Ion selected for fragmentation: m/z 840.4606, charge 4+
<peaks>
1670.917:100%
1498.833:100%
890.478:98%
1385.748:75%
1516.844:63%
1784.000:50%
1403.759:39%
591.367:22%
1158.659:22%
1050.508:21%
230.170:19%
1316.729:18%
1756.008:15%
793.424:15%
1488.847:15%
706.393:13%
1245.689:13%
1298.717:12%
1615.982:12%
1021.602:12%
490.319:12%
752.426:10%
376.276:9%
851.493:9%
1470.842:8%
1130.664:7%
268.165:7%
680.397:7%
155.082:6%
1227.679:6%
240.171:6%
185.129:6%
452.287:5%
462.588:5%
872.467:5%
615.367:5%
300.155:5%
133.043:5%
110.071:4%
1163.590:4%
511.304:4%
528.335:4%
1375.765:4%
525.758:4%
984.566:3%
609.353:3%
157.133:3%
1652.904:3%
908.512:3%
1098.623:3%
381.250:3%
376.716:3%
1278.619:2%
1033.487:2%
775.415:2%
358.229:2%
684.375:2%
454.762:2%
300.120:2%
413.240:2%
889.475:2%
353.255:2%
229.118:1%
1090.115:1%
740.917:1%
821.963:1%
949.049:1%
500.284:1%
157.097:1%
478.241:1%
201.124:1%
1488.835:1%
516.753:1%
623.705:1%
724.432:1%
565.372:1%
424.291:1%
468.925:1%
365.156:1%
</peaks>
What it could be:
* (tmt)-QVASHVGLHSASIPGILALDLC(cam)PSDTNK(tmt) (99%)
Modifications: a TMT 6/10/11-plex tag on the N-terminus, carbamidomethylation on C22 and a TMT 6/10/11-plex tag on K28; Formula: C141[13C]8H246N38[15N]2O45S; Theoretical neutral mass: 3357.8121 Da; Error: +0.4 ppm; Intensity explained: 94%; Bond coverage: 25 of 27; From protein: Pre-mRNA-processing factor 19 (PRPF19, Q9UMS4); Position in protein: 209-236; Protein's organism: Homo sapiens; Observed mass: 3357.813 Da
Peak assignments: imm H at 110.071; imm C(cam) at 133.043; internal PG at 155.082; internal VG at 157.097; internal LA-CO at 157.133; internal LA at 185.129; internal SI at 201.124; internal LD at 229.118; cleaved tag at 230.170; internal IPG at 268.165; internal PSD at 300.120; internal ALD at 300.155; b1 at 358.229; y1 at 376.276; b5++ at 376.716; internal IPGI at 381.250; internal LALD at 413.240; internal PGILA at 452.287; b7++ at 454.762; y2 at 490.319; b8++ at 511.304; y7-H2O++ at 516.753; y7++ at 525.758; b3 at 528.335; internal PGILAL at 565.372; y3 at 591.367; b4 at 615.367; y4 at 706.393; a5 at 724.432; b5 at 752.426; y5-H2O at 775.415; y5 at 793.424; b6 at 851.493; y6-H2O at 872.467; y6 at 890.478; b7 at 908.512; b17++ at 949.049; b18++ at 984.566; b8 at 1021.602; y7-NH3 at 1033.487; y7 at 1050.508; b20-NH3++ at 1090.115; b20++ at 1098.623; a9 at 1130.664; b9 at 1158.659; y8 at 1163.590; b10-H2O at 1227.679; b10 at 1245.689; y9 at 1278.619; b11-H2O at 1298.717; b11 at 1316.729; a12 at 1375.765; b12-H2O at 1385.748; b12 at 1403.759; a13 at 1488.847; b13-H2O at 1498.833; b13 at 1516.844; b15-H2O at 1652.904; b15 at 1670.917; a16 at 1756.008; b16 at 1784.000

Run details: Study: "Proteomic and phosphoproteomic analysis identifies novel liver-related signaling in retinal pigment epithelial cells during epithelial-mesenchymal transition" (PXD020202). Organism: Homo sapiens. Sample conditions: strain: hiPSC-derived retinal pigment epithelium (from IMR-90 fibroblast iPSCs); material: cells. Digestion was done with trypsin. Which instrument? Q Exactive. Peaks come from MaxQuant's processed lists, in which most multiply charged fragments are given as 1+.